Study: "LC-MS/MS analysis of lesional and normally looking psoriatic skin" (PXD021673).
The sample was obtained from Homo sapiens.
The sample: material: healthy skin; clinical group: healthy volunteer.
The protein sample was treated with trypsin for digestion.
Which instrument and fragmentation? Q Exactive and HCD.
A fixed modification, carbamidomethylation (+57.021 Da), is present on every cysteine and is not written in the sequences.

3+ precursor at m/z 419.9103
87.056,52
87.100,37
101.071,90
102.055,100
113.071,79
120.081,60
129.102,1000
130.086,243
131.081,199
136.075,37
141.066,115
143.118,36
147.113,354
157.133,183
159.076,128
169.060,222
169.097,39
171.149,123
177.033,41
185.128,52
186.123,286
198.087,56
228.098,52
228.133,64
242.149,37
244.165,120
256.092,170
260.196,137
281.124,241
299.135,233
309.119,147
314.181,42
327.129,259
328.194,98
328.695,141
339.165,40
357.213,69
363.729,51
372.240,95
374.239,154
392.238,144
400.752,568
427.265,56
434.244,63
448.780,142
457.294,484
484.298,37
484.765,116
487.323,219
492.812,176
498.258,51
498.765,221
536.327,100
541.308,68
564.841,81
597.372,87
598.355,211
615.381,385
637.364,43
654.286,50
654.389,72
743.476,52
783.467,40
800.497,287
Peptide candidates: {"EGSALGKQLNLK": 0.99}
PTMs: none
Elemental formula: C54H96N16O18
Calculated mass: 1256.7089 Da
Intensity explained: 73%
Protein match: Apolipoprotein A-I (APOA1, P02647)
Position in protein: 58-69
Organism: Homo sapiens
Neutral mass: 1256.709 Da
Order taken from the database: none
Fragment assignments:
147.113,y1
260.196,y2
374.239,y3
487.323,y4
244.165,y4^2
615.381,y5
743.476,y6
372.240,y6^2
800.497,y7
400.752,y7^2
457.294,y8^2
492.812,y9^2
536.327,y10^2
564.841,y11^2
129.102,y1-H2O
130.086,y1-NH3
357.213,y3-NH3
598.355,y5-NH3
363.729,y6-NH3^2
783.467,y7-NH3
392.238,y7-NH3^2
448.780,y8-NH3^2
484.298,y9-NH3^2
169.060,b2-H2O
256.092,b3-H2O
327.129,b4-H2O
102.055,a1
159.076,a2
157.133,internal AL-CO
185.128,internal AL
186.123,internal GK
228.133,internal LN
242.149,internal QL
314.181,internal GKQ
427.265,internal LGKQ
87.056,imm(N)
101.071,imm(Q)